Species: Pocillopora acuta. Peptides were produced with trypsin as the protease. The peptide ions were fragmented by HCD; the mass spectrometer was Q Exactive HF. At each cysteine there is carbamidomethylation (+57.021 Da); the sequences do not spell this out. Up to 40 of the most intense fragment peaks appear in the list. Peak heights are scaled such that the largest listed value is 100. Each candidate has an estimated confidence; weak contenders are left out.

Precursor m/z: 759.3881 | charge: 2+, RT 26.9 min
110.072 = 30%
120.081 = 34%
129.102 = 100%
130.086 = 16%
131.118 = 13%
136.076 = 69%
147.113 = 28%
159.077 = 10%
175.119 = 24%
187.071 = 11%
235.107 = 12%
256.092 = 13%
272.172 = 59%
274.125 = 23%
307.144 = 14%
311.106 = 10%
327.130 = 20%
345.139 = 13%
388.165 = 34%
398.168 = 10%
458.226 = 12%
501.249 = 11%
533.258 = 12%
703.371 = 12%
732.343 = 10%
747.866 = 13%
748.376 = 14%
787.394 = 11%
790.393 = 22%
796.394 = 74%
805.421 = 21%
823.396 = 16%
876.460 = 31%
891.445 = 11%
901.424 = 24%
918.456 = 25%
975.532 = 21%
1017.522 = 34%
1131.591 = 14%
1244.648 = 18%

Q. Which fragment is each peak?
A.
ion	m/z
y_1 +K	147.11
y_5	533.26
y_8 +SGI	790.39
y_9 +Q	918.46
y_10 +V	1017.52
y_12 +NL	1244.65
b_2 +IC	274.13
b_3 +N	388.17
b_4 +L	501.25
y_1-H2O	129.10
y_1-NH3	130.09
y_9-NH3	901.42

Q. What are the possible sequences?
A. ICNLVQSGIEEGAK
Estimated confidence: 0.99

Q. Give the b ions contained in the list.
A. b2, b3 and b4.

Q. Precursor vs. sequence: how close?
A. Theoretical m/z 759.3850; mass error +4.0 ppm.

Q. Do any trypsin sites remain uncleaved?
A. None were missed.